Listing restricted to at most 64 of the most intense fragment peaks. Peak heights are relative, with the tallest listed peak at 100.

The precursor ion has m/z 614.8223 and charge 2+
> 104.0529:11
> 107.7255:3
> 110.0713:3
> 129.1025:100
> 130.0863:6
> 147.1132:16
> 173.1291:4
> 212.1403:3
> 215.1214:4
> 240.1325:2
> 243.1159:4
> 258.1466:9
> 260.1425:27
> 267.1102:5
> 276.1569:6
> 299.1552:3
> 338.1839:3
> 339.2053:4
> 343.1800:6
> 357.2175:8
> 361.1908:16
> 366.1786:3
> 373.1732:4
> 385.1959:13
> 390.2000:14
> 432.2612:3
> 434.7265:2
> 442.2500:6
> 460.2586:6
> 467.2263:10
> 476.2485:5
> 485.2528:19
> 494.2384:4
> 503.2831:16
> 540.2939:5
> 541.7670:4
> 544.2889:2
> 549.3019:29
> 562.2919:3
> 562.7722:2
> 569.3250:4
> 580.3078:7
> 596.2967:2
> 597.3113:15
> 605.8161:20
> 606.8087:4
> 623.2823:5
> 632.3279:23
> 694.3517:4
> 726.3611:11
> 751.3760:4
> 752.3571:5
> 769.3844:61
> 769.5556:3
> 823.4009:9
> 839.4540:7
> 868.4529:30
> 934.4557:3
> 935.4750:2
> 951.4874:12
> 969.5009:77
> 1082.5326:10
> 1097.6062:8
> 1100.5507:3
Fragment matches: M immonium (104.0529); H immonium (110.0713); y1-H2O (129.1025); y1-NH3 (130.0863); y1 (147.1132); b2-NH3 (243.1159); y2-H2O (258.1466); b2 (260.1425); int(HE) (267.1102); y2 (276.1569); int(TVH) (338.1839); b3-H2O (343.1800); b3 (361.1908); int(VHE) (366.1786); y3-NH3 (373.1732); y6^2 (385.1959); y3 (390.2000); a4 (432.2612); y7^2 (434.7265); b4-H2O (442.2500); b4 (460.2586); int(TVHE) (467.2263); y8-H2O^2 (476.2485); y8^2 (485.2528); int(HEIN) (494.2384); y4 (503.2831); y9-H2O^2 (540.2939); b9^2 (541.7670); y9^2 (549.3019); a5 (569.3250); b5 (597.3113); prec-H2O^2 (605.8161); y5 (632.3279); b6 (726.3611); y6-H2O (751.3760); y6-NH3 (752.3571); y6 (769.3844); b7 (839.4540); y7 (868.4529); b8-H2O (935.4750); y8-H2O (951.4874); y8 (969.5009); b9 (1082.5326); y9 (1097.6062)
Rank 1: MKTVHEINEK
Confidence in the match: near certain, 99%
Modifications: none
Formula: C52H89N15O17S
Error: +1.5 ppm
Explained intensity: 89%
Bonds covered: 9 of 9
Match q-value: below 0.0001
Protein match: CBS domain-containing protein (MMP1359, Q6LXJ1)
Residues: 1-10
Protein's organism: Methanococcus maripaludis
Observed mass: 1227.630 Da

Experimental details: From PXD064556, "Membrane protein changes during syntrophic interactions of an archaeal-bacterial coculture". Species listed for the study: Nitratidesulfovibrio vulgaris str. Hildenborough and Methanococcus maripaludis S2. Conditions of this sample: treatment: monoculture; material: whole cells; medium: CCMA medium, anaerobic, 37 °C; time: stationary phase. The digestion used trypsin. The spectra come from Orbitrap Exploris 480, and fragmentation was by HCD.